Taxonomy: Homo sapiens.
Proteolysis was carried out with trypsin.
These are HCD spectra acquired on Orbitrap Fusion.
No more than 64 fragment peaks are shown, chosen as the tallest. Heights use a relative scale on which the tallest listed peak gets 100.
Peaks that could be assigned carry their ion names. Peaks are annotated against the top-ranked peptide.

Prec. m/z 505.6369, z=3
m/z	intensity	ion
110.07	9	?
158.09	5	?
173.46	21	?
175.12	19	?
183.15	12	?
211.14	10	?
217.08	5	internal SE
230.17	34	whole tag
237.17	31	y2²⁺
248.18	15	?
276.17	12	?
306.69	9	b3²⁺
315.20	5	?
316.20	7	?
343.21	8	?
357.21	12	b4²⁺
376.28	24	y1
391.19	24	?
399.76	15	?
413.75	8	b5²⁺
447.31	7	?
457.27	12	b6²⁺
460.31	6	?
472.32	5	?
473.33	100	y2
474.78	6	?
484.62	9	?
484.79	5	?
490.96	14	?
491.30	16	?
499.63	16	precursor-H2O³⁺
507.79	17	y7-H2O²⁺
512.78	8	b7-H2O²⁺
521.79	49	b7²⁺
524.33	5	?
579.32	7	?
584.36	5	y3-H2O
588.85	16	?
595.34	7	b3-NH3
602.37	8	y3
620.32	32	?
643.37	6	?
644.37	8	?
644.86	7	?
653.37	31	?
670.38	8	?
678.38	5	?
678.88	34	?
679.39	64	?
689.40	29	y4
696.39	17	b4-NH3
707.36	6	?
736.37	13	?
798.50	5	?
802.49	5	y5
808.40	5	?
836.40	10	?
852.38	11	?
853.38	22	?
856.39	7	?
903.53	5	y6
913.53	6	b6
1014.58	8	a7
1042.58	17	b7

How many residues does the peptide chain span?
A total of 9 residues.

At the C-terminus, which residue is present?
Residue: lysine (K).

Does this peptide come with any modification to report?
Modified: yes (a TMT 6/10/11-plex tag on the N-terminus and a TMT 6/10/11-plex tag on K9).

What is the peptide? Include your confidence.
{"[TMT6plex]-RPETISEPK[TMT6plex]": 0.99}
Likely interfering peptide: [TMT6plex]-GFADSER, charge 2, m/z 505.76; its peaks: y1 175.12, y3 391.19, b4 620.32, b5 707.36, b6 836.40